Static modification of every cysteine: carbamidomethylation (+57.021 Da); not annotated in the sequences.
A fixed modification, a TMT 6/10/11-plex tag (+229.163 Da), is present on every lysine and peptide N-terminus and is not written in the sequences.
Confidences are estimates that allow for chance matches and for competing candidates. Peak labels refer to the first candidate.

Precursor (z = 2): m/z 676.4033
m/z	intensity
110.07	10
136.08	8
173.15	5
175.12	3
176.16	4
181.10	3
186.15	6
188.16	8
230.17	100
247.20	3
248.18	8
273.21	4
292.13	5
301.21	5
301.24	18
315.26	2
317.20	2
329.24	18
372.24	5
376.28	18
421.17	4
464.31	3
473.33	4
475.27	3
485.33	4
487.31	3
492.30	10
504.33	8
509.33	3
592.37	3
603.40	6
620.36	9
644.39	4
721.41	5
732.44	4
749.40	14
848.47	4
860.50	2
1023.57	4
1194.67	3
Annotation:
- y1 +K, 376.28
- y2 +Q, 504.33
- y3 +V, 603.40
- y4 +E, 732.44
- y5 +Q, 860.50
- y6 +Y, 1023.57
- b1 +V, 329.24
- b2 +Y, 492.30
- b3 +Q, 620.36
- b4 +E, 749.40
- b5 +V, 848.47
- y2-NH3, 487.31
- a1, 301.24
- a2, 464.31
- a3, 592.37
- a4, 721.41
- internal YQE, 421.17
- imm(Y), 136.08
- cleaved tag, 230.17
Top hit: VYQEVQK, probability 99%
Elemental formula: C56[13C]8H104N12[15N]2O17
Theoretical neutral mass: 1350.7913 Da
Precursor mass error: +0.6 ppm
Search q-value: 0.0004
Precursor neutral mass: 1350.792 Da
Order not shown by the fragments: none

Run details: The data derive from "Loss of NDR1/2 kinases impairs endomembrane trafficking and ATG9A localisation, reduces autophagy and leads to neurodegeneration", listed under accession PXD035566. The biological source of the sample is Mus musculus. Conditions of this sample: strain: C57BL/6J background; material: hippocampus; time: postnatal day 20; extract: total proteome (phospho-enrichment flow-through), high-pH reversed-phase fraction; tmt mix: 5 control and 5 Ndr1/2 double knockout hippocampi; fraction: high-pH fraction 4. Digestion protease: trypsin. Peptides were fragmented with HCD and the spectra were recorded on Orbitrap Eclipse.